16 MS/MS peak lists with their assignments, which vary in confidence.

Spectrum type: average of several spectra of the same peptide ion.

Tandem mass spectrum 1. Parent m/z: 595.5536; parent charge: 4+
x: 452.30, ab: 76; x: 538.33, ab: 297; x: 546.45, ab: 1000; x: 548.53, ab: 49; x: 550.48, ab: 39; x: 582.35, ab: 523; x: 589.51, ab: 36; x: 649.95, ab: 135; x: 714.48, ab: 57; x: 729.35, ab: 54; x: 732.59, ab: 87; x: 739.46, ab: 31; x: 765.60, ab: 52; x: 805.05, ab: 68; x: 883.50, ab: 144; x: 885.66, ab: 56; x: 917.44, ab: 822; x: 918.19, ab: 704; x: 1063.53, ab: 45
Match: [iTRAQ8plex]-QLPGESDQDFADFSSK[iTRAQ8plex]
Chance of being right: 60%
Assignments: b2 546.45, y14(2+) 917.44, y2 538.33, y10(2+) 732.59

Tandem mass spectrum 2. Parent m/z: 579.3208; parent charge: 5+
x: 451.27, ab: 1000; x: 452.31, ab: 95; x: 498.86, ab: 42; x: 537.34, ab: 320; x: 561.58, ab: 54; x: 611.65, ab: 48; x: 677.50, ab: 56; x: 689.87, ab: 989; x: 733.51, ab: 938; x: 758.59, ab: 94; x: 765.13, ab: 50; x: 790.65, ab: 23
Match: [iTRAQ8plex]-IITHPNFN[Deamidated]GNTLDNDIMLIK[iTRAQ8plex]
Chance of being right: 40%
Not ruled out: [iTRAQ8plex]-IITHPN[Deamidated]FNGNTLDNDIMLIK[iTRAQ8plex], 5%; [iTRAQ8plex]-IITHPNFNGN[Deamidated]TLDNDIMLIK[iTRAQ8plex], 5%; [iTRAQ8plex]-IITHPNFNGNTLDN[Deamidated]DIMLIK[iTRAQ8plex], 5%
Assignments (first sequence): y1 451.27, y9(2+) 689.87, y1 M+1 452.31, y3 677.50, y4-18 790.65

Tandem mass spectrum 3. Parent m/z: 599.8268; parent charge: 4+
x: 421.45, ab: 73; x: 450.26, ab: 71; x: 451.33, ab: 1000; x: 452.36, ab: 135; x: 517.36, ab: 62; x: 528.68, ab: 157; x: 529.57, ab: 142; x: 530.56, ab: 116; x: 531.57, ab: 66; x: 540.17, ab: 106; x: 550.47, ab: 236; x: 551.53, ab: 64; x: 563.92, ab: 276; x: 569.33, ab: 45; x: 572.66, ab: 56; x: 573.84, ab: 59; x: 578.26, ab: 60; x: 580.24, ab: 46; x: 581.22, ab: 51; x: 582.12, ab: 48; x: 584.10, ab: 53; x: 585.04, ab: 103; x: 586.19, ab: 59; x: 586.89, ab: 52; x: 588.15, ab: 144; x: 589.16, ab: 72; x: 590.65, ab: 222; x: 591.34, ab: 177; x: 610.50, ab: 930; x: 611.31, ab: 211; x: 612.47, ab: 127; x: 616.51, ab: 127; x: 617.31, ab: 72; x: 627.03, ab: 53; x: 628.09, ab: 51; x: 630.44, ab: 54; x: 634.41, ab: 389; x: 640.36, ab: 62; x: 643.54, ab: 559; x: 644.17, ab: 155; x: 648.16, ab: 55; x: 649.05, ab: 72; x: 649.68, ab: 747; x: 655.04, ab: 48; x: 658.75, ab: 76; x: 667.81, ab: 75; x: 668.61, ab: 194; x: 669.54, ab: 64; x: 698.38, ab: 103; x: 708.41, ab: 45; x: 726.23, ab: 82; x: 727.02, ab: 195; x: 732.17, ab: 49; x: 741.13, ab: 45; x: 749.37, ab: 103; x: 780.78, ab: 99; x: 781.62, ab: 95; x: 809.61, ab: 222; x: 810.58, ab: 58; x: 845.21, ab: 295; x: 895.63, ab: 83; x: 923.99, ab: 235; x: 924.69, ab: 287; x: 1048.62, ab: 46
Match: [iTRAQ8plex]-IVVSSC[Carbamidomethyl]GHDGPFGATGVK[iTRAQ8plex]
Chance of being right: 99%
Share of listed intensity explained: 27%
Assignments: y1 451.33, b14(2+) 845.21, y2 550.47, b16(2+) 923.99, b13(2+) 809.61, y1 M+1 452.36, b3 616.51, b11-18(2+) 698.38, b15(2+) 895.63, y2 M+1 551.53, b2 517.36, b9(2+) 630.44, y10(2+) 627.03, y4 708.41

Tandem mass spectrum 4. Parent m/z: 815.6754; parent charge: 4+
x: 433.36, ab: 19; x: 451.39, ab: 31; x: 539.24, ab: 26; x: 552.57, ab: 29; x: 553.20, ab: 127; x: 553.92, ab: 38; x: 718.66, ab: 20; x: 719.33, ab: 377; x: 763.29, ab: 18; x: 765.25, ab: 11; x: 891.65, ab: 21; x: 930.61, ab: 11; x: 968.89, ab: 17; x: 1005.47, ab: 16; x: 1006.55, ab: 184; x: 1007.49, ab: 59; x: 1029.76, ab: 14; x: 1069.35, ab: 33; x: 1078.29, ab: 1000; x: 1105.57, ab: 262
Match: [iTRAQ8plex]-QETVEDVPC[Carbamidomethyl]GNTVAMVGLDQFITK[iTRAQ8plex]
Chance of being right: 90%
Share of listed intensity explained: 75%
Assignments: y17(2+) 1078.29, b7 1105.57, b6 1006.55, b7(2+) 553.20, b6 M+1 1007.49, y17-18(2+) 1069.35, y1 451.39, y2 552.57, b5 891.65

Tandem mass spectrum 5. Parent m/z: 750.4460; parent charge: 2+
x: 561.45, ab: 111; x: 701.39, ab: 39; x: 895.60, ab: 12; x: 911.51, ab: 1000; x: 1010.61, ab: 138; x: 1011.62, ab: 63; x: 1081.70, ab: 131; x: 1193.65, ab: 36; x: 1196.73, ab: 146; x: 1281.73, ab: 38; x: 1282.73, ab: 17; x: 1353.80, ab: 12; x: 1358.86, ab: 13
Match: [iTRAQ8plex]-NAVPITPTLNR
Chance of being right: 90%
Share of listed intensity explained: 86%
Assignments: y8 911.51, y9 1010.61, y10 1081.70, a3 561.45, y9 M+1 1011.62, y6 701.39, b9-18 1193.65

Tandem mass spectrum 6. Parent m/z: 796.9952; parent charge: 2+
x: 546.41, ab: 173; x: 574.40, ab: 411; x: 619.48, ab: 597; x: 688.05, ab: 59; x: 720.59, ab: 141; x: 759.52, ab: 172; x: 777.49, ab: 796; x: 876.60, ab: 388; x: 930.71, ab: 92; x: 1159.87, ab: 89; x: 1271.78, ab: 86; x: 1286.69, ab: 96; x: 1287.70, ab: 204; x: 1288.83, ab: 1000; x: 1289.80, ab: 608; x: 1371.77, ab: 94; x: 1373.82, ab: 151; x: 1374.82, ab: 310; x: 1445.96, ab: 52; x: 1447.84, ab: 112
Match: [iTRAQ8plex]-GELLVGTPAK[iTRAQ8plex]
Chance of being right: 90%
Share of listed intensity explained: 37%
Assignments: y5 777.49, y3 619.48, y6 876.60, y5-18 759.52, y4 720.59

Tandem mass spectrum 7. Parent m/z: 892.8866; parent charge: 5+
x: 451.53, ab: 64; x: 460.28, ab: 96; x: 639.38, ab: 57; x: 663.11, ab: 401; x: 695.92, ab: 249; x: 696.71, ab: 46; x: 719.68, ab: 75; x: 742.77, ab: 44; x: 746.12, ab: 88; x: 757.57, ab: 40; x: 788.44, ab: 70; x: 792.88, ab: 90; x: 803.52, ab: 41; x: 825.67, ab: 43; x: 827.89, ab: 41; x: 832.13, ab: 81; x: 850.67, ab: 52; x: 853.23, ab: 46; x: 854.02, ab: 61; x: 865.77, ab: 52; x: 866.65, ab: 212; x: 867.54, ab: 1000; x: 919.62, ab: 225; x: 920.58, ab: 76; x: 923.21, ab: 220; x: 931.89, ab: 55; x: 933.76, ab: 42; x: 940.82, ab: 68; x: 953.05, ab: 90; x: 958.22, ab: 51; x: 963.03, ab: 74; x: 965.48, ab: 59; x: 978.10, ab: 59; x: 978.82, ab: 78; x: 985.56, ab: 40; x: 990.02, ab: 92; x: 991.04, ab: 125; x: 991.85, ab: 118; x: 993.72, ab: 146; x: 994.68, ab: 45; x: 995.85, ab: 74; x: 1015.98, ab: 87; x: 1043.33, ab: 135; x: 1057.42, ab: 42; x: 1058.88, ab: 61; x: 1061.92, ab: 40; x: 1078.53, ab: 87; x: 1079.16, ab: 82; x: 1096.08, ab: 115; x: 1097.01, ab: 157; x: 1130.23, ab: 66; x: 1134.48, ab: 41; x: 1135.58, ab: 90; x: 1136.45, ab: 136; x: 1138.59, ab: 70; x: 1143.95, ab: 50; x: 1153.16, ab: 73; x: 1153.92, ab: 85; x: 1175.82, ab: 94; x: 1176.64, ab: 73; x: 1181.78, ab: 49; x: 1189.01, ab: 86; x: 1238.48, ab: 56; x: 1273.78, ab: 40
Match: [iTRAQ8plex]-FK[iTRAQ8plex]ELVDDLAM[Oxidation]QAVANPQVQYVSIEDIPEEIK[iTRAQ8plex]
Chance of being right: 90%
Share of listed intensity explained: 37%
Assignments: b2-17 867.54, y5 919.62, b2-18 866.65, b12(2+) 993.72, b13(2+) 1043.33, y16(2+) 1096.08, y5(2+) 460.28, b15(2+) 1135.58, b14(2+) 1078.53, y18(2+) 1189.01, y5 M+1 920.58, y17(2+) 1153.16, a3 985.56, y20(2+) 1273.78

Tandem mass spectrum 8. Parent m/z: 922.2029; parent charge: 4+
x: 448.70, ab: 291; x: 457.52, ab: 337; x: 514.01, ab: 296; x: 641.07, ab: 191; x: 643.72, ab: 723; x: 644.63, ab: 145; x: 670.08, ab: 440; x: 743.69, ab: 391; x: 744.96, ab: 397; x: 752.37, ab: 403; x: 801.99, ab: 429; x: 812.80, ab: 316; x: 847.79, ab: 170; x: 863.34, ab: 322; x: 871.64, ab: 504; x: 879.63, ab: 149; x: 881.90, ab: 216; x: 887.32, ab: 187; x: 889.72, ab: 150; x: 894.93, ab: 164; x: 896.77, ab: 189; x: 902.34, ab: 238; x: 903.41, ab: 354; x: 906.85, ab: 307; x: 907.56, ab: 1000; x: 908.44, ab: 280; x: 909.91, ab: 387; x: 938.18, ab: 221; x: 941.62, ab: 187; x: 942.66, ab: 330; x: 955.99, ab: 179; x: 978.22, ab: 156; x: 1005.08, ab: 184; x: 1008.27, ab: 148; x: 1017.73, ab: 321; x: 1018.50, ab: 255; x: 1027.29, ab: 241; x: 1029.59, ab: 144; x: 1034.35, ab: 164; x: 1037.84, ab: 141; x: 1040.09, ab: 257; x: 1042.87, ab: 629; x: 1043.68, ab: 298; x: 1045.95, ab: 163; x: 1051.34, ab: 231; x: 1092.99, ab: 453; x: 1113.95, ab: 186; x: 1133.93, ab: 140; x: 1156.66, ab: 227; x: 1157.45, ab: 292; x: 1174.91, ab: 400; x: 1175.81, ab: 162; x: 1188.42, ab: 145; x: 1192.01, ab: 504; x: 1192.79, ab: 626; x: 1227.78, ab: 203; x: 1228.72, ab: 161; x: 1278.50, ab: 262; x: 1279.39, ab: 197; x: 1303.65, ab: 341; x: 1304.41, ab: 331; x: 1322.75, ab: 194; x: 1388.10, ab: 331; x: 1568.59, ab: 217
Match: [iTRAQ8plex]-GFGFVTMSTAAEVEAAAQQFN[Deamidated]GYEFEGRPLR
Chance of being right: 85%
Share of listed intensity explained: 24%
Assignments: y18(2+) 1042.87, y14(2+) 871.64, y21(2+) 1192.01, y11(2+) 670.08, b20(2+) 1174.91, b10 1303.65, y16(2+) 942.66, y15(2+) 906.85, y23(2+) 1278.50, b15(2+) 902.34, y20(2+) 1156.66, y22(2+) 1227.78, y17(2+) 978.22

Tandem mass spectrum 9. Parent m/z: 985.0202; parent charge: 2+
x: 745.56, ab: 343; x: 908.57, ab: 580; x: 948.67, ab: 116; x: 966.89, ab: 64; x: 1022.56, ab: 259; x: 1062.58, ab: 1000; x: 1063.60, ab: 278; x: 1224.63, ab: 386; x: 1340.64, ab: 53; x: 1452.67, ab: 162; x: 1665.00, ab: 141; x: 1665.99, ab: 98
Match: [iTRAQ8plex]-IVLDSDDPLFGGFNR
Chance of being right: 90%
Share of listed intensity explained: 70%
Assignments: b7 1062.58, y11 1224.63, b4 745.56, b7 M+1 1063.60, y9 1022.56, y13 1452.67

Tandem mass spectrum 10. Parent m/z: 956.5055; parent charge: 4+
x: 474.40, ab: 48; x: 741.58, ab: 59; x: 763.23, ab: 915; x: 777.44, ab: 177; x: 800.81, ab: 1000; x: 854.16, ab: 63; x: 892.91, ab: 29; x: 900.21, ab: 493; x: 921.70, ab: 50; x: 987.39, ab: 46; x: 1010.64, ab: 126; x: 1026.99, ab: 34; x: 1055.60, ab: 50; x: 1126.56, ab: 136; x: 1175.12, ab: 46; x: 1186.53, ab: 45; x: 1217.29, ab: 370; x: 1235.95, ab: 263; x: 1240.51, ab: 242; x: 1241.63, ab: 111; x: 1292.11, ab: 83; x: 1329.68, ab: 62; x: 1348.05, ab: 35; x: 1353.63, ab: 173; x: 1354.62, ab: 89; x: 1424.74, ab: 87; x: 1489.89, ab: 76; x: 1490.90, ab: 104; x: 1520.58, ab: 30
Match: [iTRAQ8plex]-ILGVHIMSPNAGELIHEAVLAINYDASSEDIAR
Chance of being right: 65%
Not ruled out: [iTRAQ8plex]-ILGVHIM[Oxidation]APNAGELIHEAVLAINYDASSEDIAR, 20%
Assignments (first sequence): b20(3+) 800.81, b19(3+) 763.23, b23(3+) 900.21, b32(3+) 1217.29, b21(2+) 1235.95, y11 1240.51, y7 777.44, y12 1353.63, y10 1126.56, b26-18(3+) or b26-17(3+) 1010.64, y11 M+1 1241.63, y12 M+1 1354.62, y13 1424.74, b22(2+) 1292.11, y4 474.40, y18(2+) 987.39

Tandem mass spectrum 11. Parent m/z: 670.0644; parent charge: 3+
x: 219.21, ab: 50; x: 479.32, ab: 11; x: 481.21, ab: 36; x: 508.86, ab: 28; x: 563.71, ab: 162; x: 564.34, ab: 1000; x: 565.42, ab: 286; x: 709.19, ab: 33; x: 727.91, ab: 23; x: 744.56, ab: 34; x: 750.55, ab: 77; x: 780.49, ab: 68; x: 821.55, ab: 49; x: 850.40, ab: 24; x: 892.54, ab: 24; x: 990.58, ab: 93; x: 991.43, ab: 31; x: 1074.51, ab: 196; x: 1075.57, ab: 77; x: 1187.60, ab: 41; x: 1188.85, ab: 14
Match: [iTRAQ8plex]-DTLPDDLLASVLK[iTRAQ8plex]
Chance of being right: 90%
Share of listed intensity explained: 76%
Assignments: y2 564.34, y2 M+1 565.42, b7 1074.51, y4 750.55, b7 M+1 1075.57, y5 821.55, b8 1187.60, b6(2+) 481.21, y11(2+) 744.56

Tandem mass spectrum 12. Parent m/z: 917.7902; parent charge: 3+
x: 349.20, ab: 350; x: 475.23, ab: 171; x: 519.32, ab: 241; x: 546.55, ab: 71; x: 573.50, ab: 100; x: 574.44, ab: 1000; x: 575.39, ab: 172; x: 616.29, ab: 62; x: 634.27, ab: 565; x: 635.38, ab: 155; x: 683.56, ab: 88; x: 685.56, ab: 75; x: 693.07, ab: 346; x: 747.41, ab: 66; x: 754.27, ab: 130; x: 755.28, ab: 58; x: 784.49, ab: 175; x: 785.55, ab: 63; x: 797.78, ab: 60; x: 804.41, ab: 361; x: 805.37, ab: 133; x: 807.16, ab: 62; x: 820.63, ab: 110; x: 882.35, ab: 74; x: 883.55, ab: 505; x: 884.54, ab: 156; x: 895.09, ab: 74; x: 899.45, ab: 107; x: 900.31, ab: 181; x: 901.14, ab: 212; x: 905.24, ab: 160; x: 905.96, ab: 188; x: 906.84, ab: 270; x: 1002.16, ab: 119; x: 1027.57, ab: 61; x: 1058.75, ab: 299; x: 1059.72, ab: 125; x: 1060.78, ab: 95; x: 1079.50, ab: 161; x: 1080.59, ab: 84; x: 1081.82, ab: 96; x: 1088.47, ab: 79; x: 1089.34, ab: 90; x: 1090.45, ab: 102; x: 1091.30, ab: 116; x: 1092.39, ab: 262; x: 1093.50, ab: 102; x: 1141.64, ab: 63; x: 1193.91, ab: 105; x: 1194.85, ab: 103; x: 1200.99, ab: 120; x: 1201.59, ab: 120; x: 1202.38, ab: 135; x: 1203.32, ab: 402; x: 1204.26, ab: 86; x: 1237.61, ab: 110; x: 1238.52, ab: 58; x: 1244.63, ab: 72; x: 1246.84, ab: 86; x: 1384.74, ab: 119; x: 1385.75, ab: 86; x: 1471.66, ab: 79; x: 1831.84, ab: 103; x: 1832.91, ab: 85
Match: [iTRAQ8plex]-GLVPLVGSNN[Deamidated]ESWC[Carbamidomethyl]Q[Deamidated]GLDGLSSR
Chance of being right: 55%
Not ruled out: [iTRAQ8plex]-GLVPLVGSN[Deamidated]NESWC[Carbamidomethyl]Q[Deamidated]GLDGLSSR, 40%; [iTRAQ8plex]-GLVPLVGSN[Deamidated]N[Deamidated]ESWC[Carbamidomethyl]QGLDGLSSR, 5%
Assignments (first sequence): b3 574.44, y6 634.27, b6 883.55, y8 804.41, y3 349.20, b11(2+) 693.07, y16(2+) 906.84, y5 519.32, b14-18(2+) 901.14, b5 784.49, b3 M+1 575.39, b2 475.23, b6 M+1 884.54, y6 M+1 635.38, b20(2+) 1202.38, y8 M+1 805.37, y10 1093.50, y20(2+) 1089.34, y7 747.41, b9 1141.64, b5 M+1 785.55, y6-18 616.29, b8 1027.57

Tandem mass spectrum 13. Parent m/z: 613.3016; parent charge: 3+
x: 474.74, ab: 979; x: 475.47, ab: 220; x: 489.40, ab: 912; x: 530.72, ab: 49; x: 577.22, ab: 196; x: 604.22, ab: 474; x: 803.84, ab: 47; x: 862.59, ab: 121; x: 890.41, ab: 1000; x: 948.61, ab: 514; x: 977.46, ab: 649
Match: [iTRAQ8plex]-IDTQVSPEEMNDR
Chance of being right: 60%
Assignments: y7 890.41, b6(2+) 474.74, y8(2+) 489.40, y8 977.46, b6 948.61, y9-17(2+) 530.72

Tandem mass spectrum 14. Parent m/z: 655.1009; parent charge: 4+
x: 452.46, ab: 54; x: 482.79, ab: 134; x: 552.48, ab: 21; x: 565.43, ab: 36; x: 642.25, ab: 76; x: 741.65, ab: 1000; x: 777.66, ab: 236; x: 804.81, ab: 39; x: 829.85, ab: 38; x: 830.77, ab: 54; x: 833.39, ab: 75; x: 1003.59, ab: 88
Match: [iTRAQ8plex]-AATSDTLTAPYNDLEAVEK[iTRAQ8plex]
Chance of being right: 60%
Assignments: y10(2+) 741.65, b7(2+) 482.79, b6-18 833.39

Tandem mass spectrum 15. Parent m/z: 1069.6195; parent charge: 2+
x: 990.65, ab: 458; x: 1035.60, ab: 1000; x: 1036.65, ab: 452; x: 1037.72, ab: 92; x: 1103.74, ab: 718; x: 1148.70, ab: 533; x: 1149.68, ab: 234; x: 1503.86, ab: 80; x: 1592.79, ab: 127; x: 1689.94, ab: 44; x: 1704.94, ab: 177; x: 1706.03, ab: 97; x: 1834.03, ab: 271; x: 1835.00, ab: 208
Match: [iTRAQ8plex]-IQGAVFDLPEEIAK[iTRAQ8plex]
Chance of being right: 90%
Share of listed intensity explained: 80%
Assignments: b7 1035.60, y7 1103.74, b8 1148.70, y6 990.65, b7 M+1 1036.65, b8 M+1 1149.68, y12 1592.79, b11 1503.86

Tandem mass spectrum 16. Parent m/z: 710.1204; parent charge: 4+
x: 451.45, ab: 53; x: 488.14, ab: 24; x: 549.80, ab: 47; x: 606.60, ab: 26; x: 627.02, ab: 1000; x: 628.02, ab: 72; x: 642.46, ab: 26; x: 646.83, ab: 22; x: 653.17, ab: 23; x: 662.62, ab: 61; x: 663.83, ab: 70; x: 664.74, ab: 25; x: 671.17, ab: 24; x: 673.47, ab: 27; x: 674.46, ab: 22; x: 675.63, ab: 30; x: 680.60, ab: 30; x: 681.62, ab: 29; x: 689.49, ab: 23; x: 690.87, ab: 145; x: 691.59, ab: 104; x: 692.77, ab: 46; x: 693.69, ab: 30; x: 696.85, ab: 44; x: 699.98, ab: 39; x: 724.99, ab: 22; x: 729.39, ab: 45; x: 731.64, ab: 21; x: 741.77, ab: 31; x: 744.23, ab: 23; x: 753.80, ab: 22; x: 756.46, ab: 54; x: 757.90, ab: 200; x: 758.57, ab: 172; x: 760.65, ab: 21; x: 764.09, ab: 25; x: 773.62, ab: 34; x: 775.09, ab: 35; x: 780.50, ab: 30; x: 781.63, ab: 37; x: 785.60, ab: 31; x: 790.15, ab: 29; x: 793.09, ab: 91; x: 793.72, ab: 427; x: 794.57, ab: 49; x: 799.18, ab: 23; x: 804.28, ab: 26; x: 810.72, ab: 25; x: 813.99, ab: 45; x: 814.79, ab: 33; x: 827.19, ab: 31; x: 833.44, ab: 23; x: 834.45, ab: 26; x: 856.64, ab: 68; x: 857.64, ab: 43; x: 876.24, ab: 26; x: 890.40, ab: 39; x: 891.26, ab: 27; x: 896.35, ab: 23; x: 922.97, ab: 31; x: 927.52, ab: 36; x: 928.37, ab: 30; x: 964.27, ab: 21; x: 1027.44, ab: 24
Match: [iTRAQ8plex]-FGYLLEALDMGAPPHGGIAYGLDR
Chance of being right: 90%
Share of listed intensity explained: 44%
Assignments: y12(2+) 627.02, b12(2+) 793.72, b11(2+) 757.90, y14(2+) 690.87

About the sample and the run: In terms of species, the sample is from Arabidopsis thaliana. The fragments were produced by CID. The fragment scans are low resolution (about ±0.5 m/z).